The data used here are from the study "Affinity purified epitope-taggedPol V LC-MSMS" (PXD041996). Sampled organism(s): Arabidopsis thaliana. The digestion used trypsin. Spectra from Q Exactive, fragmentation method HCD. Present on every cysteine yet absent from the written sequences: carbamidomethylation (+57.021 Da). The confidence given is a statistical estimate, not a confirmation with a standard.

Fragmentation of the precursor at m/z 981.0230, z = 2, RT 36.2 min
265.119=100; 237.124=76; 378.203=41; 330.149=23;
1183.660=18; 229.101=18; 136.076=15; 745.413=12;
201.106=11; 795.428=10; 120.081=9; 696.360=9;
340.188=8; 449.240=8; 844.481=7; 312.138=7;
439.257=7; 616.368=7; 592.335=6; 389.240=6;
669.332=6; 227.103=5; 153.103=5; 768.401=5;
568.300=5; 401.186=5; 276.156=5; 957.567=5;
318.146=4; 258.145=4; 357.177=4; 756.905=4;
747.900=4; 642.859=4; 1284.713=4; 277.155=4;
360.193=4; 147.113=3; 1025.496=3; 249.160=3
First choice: TYIAPMTPELVEQVIEK
How sure: secure, 99%
Runners-up: -
Modifications: none; Mass error: +4.4 ppm; Bond coverage: 12 of 16; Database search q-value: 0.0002; Observed mass: 1960.031 Da; Stretches of unproven order: T1-Y2, P5-M6, P8-E9, Q13-V14
Explained peaks: 136.076: Imm-Y | 147.113: y1 | 201.106: internal-PM-CO | 227.103: internal-PE | 229.101: internal-PM | 237.124: a2 | 249.160: internal-YI-CO | 258.145: y2-H2O | 265.119: b2 | 276.156: y2 | 277.155: internal-YI | 312.138: internal-PMT-H2O | 330.149: internal-PMT | 340.188: internal-PEL | 357.177: internal-VEQ | 360.193: b3-H2O | 378.203: b3 | 389.240: y3 | 401.186: internal-APMT | 439.257: internal-PELV | 449.240: b4 | 568.300: internal-PELVE | 592.335: y10++ | 616.368: y5 | 642.859: y11++ | 669.332: internal-PMTPEL | 696.360: internal-PELVEQ | 745.413: y6 | 747.900: y13-H2O++ | 756.905: y13++ | 844.481: y7 | 957.567: y8 | 1183.660: y10 | 1284.713: y11